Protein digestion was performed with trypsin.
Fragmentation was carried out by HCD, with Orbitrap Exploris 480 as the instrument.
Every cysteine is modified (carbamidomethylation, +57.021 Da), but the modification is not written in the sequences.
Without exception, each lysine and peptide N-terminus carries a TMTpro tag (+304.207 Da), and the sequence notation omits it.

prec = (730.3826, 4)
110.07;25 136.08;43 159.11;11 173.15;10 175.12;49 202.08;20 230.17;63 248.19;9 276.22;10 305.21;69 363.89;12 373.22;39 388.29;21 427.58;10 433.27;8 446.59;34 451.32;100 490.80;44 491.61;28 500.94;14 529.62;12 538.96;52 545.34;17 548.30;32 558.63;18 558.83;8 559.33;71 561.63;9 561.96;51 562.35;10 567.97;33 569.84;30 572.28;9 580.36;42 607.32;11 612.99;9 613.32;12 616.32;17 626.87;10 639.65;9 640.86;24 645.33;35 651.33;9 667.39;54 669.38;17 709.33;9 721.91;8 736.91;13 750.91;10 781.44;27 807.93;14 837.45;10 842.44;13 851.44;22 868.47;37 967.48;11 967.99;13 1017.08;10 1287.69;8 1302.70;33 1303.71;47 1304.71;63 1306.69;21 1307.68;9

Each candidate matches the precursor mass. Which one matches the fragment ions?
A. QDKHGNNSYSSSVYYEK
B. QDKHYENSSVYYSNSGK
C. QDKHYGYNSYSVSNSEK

Choice C, QDKHYGYNSYSVSNSEK.

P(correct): 99%
Ion assignments: 110.07 is H immonium, 136.08 is Y immonium, 202.08 is NS internal, 305.21 is tag ion, 373.22 is b4+++, 427.58 is b5+++, 433.27 is b1, 446.59 is b6+++, 451.32 is y1, 490.80 is b3++, 500.94 is b7+++, 538.96 is b8+++, 548.30 is b2, 559.33 is b4++, 562.35 is y2-H2O, 567.97 is b9+++, 580.36 is y2, 640.86 is b5++, 651.33 is b11+++, 667.39 is y3, 669.38 is b6++, 750.91 is b7++, 781.44 is y4, 807.93 is b8++, 842.44 is b9-H2O++, 851.44 is b9++, 868.47 is y5